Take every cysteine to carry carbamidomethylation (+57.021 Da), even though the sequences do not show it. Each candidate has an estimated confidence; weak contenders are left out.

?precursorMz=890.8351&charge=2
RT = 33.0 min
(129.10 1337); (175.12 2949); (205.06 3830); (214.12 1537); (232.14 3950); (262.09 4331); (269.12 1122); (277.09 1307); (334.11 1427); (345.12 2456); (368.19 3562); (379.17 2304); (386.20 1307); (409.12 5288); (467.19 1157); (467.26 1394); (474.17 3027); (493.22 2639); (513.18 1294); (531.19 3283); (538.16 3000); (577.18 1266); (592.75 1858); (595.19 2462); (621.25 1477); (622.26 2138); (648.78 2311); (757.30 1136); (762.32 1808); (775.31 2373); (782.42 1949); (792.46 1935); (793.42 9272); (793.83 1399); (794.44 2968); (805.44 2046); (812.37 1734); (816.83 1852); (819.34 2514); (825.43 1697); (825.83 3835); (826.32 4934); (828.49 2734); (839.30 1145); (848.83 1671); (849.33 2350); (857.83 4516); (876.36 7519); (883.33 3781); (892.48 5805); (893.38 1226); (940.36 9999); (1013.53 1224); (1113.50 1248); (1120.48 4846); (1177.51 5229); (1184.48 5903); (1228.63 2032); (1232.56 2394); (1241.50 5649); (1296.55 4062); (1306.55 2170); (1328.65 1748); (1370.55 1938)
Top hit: M(+15.99)GGDDVM(+15.99)ACVHDDNGR
Certainty: 0.90
Next best: nothing close
Molecular formula: C66H105N23O29S3
Error: -3.0 ppm
Explained intensity: 9%
Cleavages seen: 5 of 15
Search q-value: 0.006
From protein: DOMON domain-containing protein FRRS1L (FRRS1L, Q9P0K9)
Neutral mass: 1779.656 Da
Order not fixed by the main ion series: M1-G2, D4-C9, V10-N14
Ion assignments:
(129.10 1337) = unassigned; (175.12 2949) = y1+; (205.06 3830) = b2+; (214.12 1537) = unassigned; (232.14 3950) = y2+; (262.09 4331) = b3+; (269.12 1122) = unassigned; (277.09 1307) = unassigned; (334.11 1427) = unassigned; (345.12 2456) = unassigned; (368.19 3562) = unassigned; (379.17 2304) = unassigned; (386.20 1307) = unassigned; (409.12 5288) = unassigned; (467.19 1157) = unassigned; (467.26 1394) = unassigned; (474.17 3027) = unassigned; (493.22 2639) = unassigned; (513.18 1294) = unassigned; (531.19 3283) = unassigned; (538.16 3000) = unassigned; (577.18 1266) = unassigned; (592.75 1858) = unassigned; (595.19 2462) = unassigned; (621.25 1477) = unassigned; (622.26 2138) = unassigned; (648.78 2311) = unassigned; (757.30 1136) = unassigned; (762.32 1808) = unassigned; (775.31 2373) = unassigned; (782.42 1949) = unassigned; (792.46 1935) = unassigned; (793.42 9272) = unassigned; (793.83 1399) = unassigned; (794.44 2968) = unassigned; (805.44 2046) = unassigned; (812.37 1734) = y7+; (816.83 1852) = unassigned; (819.34 2514) = unassigned; (825.43 1697) = unassigned; (825.83 3835) = unassigned; (826.32 4934) = unassigned; (828.49 2734) = unassigned; (839.30 1145) = unassigned; (848.83 1671) = unassigned; (849.33 2350) = unassigned; (857.83 4516) = unassigned; (876.36 7519) = unassigned; (883.33 3781) = unassigned; (892.48 5805) = unassigned; (893.38 1226) = unassigned; (940.36 9999) = unassigned; (1013.53 1224) = unassigned; (1113.50 1248) = unassigned; (1120.48 4846) = unassigned; (1177.51 5229) = unassigned; (1184.48 5903) = unassigned; (1228.63 2032) = unassigned; (1232.56 2394) = unassigned; (1241.50 5649) = unassigned; (1296.55 4062) = unassigned; (1306.55 2170) = unassigned; (1328.65 1748) = unassigned; (1370.55 1938) = unassigned

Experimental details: The material is from Homo sapiens. Sample conditions: strain: SUM159; material: cancer cells; resistance: MZ1-resistant; extract: total proteome. The digesting enzyme was trypsin. Fragmentation | HCD.